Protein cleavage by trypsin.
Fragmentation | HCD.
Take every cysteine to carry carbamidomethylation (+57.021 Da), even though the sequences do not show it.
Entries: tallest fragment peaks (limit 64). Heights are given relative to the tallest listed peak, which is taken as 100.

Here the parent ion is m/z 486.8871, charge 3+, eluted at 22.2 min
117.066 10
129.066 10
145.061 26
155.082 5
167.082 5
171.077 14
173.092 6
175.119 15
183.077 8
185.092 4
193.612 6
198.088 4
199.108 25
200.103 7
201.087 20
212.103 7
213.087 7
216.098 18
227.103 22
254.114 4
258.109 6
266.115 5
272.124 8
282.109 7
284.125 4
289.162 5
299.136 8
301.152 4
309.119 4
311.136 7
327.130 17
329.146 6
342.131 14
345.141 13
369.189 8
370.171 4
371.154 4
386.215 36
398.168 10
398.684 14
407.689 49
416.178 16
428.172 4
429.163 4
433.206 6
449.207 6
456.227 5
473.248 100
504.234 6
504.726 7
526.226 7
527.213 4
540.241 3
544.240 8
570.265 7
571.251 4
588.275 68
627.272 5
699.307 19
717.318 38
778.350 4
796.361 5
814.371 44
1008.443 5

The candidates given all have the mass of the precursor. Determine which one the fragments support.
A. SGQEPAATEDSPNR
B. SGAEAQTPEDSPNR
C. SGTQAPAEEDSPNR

Candidate B. Count of matched b and y ions: 8 for A, 14 for B and 8 for C.

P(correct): 99%
Fragment matches: 117.066: a2; 129.066: GA internal; 145.061: b2; 167.082: SP-H2O internal; 173.092: AE-CO internal; 175.119: y1; 183.077: AE-H2O internal; 185.092: SP internal; 193.612: y3++; 198.088: b3-H2O; 199.108: TP internal; 200.103: AQ internal; 201.087: AE internal; 212.103: PN internal; 216.098: b3; 227.103: PE internal; 254.114: AEA-H2O internal; 258.109: GAE internal; 272.124: AEA internal; 289.162: y2; 299.136: SPN internal; 301.152: AQT internal; 311.136: EAQ-H2O internal; 327.130: b4-H2O; 329.146: EAQ internal; 342.131: PED internal; 345.141: b4; 369.189: y3-NH3; 386.215: y3; 398.168: b5-H2O; 398.684: y7-H2O++; 407.689: y7++; 416.178: b5; 429.163: PEDS internal; 449.207: y8-H2O++; 473.248: y4; 526.226: b6-H2O; 527.213: b6-NH3; 544.240: b6; 570.265: y5-H2O; 571.251: y5-NH3; 588.275: y5; 627.272: b7-H2O; 699.307: y6-H2O; 717.318: y6; 796.361: y7-H2O; 814.371: y7